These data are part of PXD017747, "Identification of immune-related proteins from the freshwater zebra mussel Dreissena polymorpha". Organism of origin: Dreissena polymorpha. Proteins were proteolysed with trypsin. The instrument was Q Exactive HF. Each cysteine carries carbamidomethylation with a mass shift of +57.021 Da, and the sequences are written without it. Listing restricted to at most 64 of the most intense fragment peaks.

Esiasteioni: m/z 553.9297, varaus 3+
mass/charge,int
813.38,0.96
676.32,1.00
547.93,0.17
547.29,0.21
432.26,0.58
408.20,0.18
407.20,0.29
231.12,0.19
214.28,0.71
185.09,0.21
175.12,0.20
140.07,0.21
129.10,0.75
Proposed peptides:
1) QTGTMEAKHEDSGIR (probable, 90%)
Modified residues: none
Formula: C66H110N22O26S
Error: -0.6 ppm
Intensity explained: 60%
Bond coverage: 5 of 14
Taxon: Dreissena polymorpha
Precursor neutral mass: 1658.767 Da
Stretches of unproven order: Q1-K8, S12-I14
Identified fragments: {"y1": 175.12, "y4": 432.26, "y5": 547.29, "y6": 676.32, "y7": 813.38, "y7(2+)": 407.20, "p-H2O(3+)": 547.93}